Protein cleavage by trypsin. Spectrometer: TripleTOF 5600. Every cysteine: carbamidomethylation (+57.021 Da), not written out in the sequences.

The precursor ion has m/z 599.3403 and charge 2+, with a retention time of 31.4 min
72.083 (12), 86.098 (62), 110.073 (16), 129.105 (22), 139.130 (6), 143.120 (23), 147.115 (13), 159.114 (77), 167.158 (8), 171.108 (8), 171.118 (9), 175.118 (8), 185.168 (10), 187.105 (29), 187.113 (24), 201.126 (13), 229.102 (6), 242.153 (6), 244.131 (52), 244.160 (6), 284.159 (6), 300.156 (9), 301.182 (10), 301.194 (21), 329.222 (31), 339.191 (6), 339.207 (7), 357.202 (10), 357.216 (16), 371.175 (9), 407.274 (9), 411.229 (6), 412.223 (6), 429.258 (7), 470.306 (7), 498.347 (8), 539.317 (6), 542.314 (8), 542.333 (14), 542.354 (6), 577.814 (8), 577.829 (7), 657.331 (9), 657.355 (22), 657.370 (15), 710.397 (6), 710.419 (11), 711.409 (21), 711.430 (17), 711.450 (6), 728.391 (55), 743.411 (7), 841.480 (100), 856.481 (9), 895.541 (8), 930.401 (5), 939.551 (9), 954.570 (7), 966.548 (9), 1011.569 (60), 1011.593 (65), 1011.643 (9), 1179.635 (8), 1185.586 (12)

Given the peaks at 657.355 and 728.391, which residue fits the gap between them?
Spacing 71.036 -> alanine (A), residue mass 71.037.

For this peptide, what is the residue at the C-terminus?
That is lysine (K).

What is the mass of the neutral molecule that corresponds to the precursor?
From (m/z − 1.00728) × 2 we get 1196.666 Da.

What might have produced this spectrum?
  SVGILADLQGPK: 99%

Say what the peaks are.
147.115 y1 | 301.182 y3 | 542.333 y5 | 657.355 y6 | 728.391 y7 | 841.480 y8 | 954.570 y9 | 1011.593 y10 | 187.105 b2 | 244.131 b3 | 357.216 b4 | 470.306 b5 | 284.159 y3-NH3 | 412.223 y4-NH3 | 710.397 y7-H2O | 339.207 b4-H2O | 159.114 a2 | 329.222 a4 | 242.153 int(LQ) | 300.156 int(LAD) | 72.083 immonium V | 86.098 immonium L/I

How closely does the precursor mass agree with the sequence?
Since the calculated m/z is 599.3455, the error works out to -8.7 ppm.

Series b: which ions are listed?
b2, b3, b4 and b5.

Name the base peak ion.
m/z: 841.480 | Ion: y8 | Description: the last 8 residues (LADLQGPK), charge 1+

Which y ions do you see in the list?
y1, y3, y5, y6, y7, y8, y9 and y10.